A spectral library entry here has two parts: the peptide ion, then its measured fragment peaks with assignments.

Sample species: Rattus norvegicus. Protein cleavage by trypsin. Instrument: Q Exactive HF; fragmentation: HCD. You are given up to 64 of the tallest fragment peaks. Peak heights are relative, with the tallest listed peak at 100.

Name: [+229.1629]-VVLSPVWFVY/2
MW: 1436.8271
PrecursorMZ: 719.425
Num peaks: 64
103.055 2
110.072 3
120.081 54 immonium F
136.077 3 immonium Y
141.103 2
159.092 100 immonium W
169.098 9
169.134 3 PV-CO internal
182.082 7 y1
183.150 3
187.087 8
197.129 3 PV internal
198.076 2
216.816 3
216.842 10
219.150 11 FV-CO internal
230.171 4 intact tag
247.145 7 FV internal
248.181 3
266.151 2
280.167 2
281.149 8 y2
300.139 2
306.162 8 WF-CO internal
329.238 5 b1
334.155 8 WF internal
345.145 4
349.187 3
354.237 6
363.166 2
363.241 4
376.276 5
377.237 2
383.210 4 PVW internal
387.213 5
412.779 4
416.183 2
424.246 2
428.309 7 b2
433.299 3
505.817 10
541.394 11 b3
545.330 3
579.852 2
610.415 12 b4-H2O
619.382 2
628.424 28 b4
676.371 23
687.424 2
796.550 6 a6
823.546 3
824.367 2
824.547 86 b6
881.560 2
892.539 10
893.557 4
953.559 2
982.632 7 a7
1010.627 24 b7
1023.566 2
1028.637 3
1042.559 4
1157.680 4 b8
1158.692 4 b8 M+1
Confidence: 99%